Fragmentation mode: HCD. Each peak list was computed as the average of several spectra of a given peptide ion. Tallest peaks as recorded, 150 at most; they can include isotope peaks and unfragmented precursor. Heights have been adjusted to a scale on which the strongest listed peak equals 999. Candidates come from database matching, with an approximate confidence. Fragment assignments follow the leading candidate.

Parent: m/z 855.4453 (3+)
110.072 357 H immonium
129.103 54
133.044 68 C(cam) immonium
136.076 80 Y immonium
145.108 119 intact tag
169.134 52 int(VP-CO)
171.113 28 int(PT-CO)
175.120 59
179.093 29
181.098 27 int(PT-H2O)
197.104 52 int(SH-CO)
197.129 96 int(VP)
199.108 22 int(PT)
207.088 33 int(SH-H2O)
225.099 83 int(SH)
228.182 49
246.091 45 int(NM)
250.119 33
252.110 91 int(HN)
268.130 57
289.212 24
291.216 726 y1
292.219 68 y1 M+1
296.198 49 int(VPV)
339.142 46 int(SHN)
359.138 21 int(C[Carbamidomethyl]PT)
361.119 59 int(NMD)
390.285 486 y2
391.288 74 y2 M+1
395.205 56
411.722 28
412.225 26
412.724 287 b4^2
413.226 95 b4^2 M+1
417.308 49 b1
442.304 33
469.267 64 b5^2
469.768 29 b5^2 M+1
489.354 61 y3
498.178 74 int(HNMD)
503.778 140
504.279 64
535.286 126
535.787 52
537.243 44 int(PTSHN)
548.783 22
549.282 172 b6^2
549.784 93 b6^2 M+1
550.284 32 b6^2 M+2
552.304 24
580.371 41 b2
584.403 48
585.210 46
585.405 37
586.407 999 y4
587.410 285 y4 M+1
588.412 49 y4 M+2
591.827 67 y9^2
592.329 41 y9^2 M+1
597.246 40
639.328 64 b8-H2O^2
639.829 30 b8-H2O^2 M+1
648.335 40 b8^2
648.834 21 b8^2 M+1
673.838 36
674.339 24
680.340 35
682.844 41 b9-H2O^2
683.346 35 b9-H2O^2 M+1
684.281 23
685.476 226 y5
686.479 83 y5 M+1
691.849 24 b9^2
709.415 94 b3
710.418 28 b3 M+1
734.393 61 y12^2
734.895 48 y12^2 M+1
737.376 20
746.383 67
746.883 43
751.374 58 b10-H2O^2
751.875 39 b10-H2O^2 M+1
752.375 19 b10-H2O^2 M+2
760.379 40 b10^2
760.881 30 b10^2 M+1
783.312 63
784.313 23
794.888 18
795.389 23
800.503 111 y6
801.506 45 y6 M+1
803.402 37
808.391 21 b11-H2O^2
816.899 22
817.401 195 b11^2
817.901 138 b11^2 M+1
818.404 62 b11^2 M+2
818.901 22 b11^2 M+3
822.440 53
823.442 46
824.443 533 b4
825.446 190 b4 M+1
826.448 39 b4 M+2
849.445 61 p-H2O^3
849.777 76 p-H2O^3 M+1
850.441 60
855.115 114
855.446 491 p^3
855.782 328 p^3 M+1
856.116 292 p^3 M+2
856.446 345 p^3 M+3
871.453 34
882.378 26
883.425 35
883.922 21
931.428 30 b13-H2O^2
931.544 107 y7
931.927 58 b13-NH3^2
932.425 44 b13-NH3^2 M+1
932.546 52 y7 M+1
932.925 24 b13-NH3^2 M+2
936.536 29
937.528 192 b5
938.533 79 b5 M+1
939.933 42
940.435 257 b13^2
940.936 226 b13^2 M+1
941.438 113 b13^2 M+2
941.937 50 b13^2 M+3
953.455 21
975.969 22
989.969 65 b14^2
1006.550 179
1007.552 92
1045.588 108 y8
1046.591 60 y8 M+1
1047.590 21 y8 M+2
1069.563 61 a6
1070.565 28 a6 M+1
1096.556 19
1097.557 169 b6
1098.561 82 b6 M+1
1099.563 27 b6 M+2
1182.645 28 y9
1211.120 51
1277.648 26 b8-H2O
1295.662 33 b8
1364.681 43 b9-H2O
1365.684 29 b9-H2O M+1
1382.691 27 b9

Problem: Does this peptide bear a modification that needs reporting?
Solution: Yes, it bears an iTRAQ 4-plex tag on the N-terminus, an iTRAQ 4-plex tag on K1, carbamidomethylation on C6 and an iTRAQ 4-plex tag on K18.

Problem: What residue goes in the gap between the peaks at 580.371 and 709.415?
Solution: The spacing of 129.044 matches glutamate (E), whose residue mass is 129.043.

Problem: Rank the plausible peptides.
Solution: [iTRAQ4plex]-K[iTRAQ4plex]YEDIC[Carbamidomethyl]PTSHNMDVPVVK[iTRAQ4plex] - 0.99

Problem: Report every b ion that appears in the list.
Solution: b1, b2, b3, b4, b5, b6, b8, b9, b10, b11, b13 and b14.

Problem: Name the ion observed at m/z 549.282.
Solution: mz=549.282; ion=b6^2; description=the first 6 residues (KYEDIC), charge 2+

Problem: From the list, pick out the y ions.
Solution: y1, y2, y3, y4, y5, y6, y7, y8, y9 and y12.